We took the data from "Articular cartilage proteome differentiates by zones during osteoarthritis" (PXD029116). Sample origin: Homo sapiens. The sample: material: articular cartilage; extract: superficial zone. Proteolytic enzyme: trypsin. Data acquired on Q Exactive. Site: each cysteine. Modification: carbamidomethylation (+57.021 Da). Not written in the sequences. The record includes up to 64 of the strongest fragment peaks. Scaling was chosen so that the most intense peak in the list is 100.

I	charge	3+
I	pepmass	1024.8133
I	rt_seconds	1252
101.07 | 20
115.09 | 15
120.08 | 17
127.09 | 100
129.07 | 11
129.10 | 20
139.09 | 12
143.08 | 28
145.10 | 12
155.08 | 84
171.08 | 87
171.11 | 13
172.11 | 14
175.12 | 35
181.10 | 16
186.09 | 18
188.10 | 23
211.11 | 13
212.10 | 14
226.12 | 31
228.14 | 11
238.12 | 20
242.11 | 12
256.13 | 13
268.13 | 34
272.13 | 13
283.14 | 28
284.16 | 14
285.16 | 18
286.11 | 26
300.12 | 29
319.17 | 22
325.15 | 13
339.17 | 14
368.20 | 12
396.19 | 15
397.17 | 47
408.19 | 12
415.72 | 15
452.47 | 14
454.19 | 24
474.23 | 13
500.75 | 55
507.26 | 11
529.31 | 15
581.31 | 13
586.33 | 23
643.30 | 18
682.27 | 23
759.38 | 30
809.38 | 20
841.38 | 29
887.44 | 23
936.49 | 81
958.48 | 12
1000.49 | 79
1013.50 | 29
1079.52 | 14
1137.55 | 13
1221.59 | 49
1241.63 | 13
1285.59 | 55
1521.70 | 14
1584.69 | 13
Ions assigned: 101.07 (imm Q) | 127.09 (a2) | 155.08 (b2) | 175.12 (y1) | 186.09 (internal GGA) | 226.12 (internal AGP) | 238.12 (internal GPT-H2O) | 256.13 (internal GPT) | 268.13 (internal GPP(+15.99)) | 283.14 (b3) | 285.16 (y6-NH3 2+) | 286.11 (internal P(+15.99)GD) | 300.12 (internal P(+15.99)GE) | 319.17 (y3) | 325.15 (internal GPP(+15.99)G) | 397.17 (internal PP(+15.99)GE) | 415.72 (y8 2+) | 500.75 (y10 2+) | 529.31 (y5) | 581.31 (b6) | 586.33 (y6) | 643.30 (y13 2+) | 809.38 (y17-CH4SO 2+) | 841.38 (y17 2+) | 887.44 (y9) | 936.49 (y10-CH4SO) | 1000.49 (y10) | 1079.52 (b12) | 1221.59 (y13-CH4SO) | 1285.59 (y13) | 1584.69 (y16)
Top hit: GPQGLQGQQGGAGPTGPP(+15.99)GEP(+15.99)GDP(+15.99)GPM(+15.99)GPIGSR, 25% / GPQGLQGQQGGAGPTGPP(+15.99)GEP(+15.99)GDP(+15.99)GP(+15.99)MGPIGSR, 10%